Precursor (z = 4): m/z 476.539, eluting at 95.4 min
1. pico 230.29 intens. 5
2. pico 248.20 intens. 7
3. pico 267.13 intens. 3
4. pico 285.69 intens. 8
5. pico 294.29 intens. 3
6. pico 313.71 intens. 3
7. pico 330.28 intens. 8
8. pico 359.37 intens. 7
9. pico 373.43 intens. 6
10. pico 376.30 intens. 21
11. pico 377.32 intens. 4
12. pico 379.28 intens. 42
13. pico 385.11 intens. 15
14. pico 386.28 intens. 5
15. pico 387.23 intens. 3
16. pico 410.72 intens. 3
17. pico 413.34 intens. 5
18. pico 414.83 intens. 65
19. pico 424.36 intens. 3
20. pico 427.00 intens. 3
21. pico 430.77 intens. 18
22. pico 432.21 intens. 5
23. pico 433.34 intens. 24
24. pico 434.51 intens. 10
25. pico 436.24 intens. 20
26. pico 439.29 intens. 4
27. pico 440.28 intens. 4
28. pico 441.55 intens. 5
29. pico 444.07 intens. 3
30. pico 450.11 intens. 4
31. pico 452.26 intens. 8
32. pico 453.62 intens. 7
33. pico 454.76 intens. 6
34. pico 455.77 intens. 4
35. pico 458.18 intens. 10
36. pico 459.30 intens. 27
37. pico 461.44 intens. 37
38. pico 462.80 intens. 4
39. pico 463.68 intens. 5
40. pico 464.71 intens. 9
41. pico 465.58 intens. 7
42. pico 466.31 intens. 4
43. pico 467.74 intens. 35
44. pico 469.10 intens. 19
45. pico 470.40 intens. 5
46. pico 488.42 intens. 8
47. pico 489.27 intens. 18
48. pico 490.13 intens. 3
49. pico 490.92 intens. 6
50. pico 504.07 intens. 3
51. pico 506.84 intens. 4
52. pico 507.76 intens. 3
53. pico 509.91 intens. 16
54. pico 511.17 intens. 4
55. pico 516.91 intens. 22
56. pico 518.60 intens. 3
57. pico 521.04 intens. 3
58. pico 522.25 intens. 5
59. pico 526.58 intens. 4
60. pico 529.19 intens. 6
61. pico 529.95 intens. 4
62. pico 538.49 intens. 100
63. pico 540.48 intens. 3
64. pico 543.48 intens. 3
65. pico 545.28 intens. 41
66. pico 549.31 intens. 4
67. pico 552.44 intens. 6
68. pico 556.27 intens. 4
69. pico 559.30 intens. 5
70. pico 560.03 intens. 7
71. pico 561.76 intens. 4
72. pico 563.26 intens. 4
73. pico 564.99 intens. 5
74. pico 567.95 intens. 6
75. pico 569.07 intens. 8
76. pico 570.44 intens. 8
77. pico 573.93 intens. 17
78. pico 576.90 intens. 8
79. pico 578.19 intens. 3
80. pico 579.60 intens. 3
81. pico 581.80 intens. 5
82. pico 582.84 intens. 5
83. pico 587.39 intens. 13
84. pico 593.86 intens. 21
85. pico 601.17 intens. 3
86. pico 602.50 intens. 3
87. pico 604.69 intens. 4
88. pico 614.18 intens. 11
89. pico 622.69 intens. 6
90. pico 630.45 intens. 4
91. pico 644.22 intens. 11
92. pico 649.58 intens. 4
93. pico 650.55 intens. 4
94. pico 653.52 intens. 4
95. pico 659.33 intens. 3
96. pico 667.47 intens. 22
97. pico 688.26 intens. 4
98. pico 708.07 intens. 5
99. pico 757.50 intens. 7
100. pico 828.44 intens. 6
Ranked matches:
1) (+229.16)-EITALAPSTMK(+42.01)IK(+229.16) 0.99
Chemical formula: C80[13C]8H153N17[15N]2O24S
Calculated monoisotopic mass: 1902.1266 Da
Bonds covered: 6 of 12
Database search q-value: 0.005
Interpreted peaks:
| m/z | ion |
|---|---|
| 376.30 | y1 |
| 377.32 | y1 iso1 |
| 379.28 | b5^2 |
| 414.83 | b6^2 |
| 489.27 | y2 |
| 490.13 | y2 iso1 |
| 538.49 | y7^2 |
| 545.28 | a3 |
| 573.93 | y8^2 |
| 644.22 | b4 |
| 659.33 | y3 |
| 828.44 | b6 |

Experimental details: In terms of species, the sample is from Homo sapiens. Conditions of this sample: material: cells; health: high grade serous ovarian cancer; extract: acetyl-lysine peptide enrichment (acetylome); multiplexed conditions: cell line pairs (platinum-sensitive and resistant), carboplatin 8 h, 24 h or vehicle, plus bridge channel. Protease: trypsin. Mass spectrometer Orbitrap Fusion, fragmentation CID. Fragment tolerance: 0.5 m/z.